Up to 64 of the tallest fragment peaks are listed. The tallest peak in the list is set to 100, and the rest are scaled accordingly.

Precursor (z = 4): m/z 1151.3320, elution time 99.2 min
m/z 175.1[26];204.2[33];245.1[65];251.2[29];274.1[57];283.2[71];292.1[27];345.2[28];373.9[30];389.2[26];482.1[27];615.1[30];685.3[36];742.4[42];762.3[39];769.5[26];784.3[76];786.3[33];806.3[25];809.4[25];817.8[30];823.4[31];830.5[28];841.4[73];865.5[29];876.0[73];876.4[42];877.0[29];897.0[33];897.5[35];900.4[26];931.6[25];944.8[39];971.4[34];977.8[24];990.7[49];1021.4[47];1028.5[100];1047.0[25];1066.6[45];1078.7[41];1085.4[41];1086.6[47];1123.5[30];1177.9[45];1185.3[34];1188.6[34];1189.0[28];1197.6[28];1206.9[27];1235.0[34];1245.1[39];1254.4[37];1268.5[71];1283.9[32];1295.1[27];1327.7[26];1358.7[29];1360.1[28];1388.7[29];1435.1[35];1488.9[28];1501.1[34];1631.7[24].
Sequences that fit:
  LHTDAFVPGQPFE[+57.0215]LQFLVLENEYQVFVNNKPIC[+57.0215]QFAHR (very low)
  LHTDAFVPGQPFELQFLVLENE[+57.0215]YQVFVNNKPIC[+57.0215]QFAHR (very low)
  LHTDAFVPGQPFELQFLVLE[+57.0215]NEYQVFVNNKPIC[+57.0215]QFAHR (very low)
The doubt is over which residue is modified.
Matched peaks for the first candidate: 175.1 = y1; 251.2 = b2; 685.3 = b6; 742.4 = y12++; 784.3 = b7; 865.5 = y14++; 931.6 = y7; 1028.5 = y8; 1066.6 = b10; 1197.6 = y19++; 1358.7 = b34+++; 1360.1 = y22++

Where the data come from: Enzyme: trypsin. Fragmentation type: HCD. Low-resolution MS/MS; allow 0.5 m/z on fragment masses.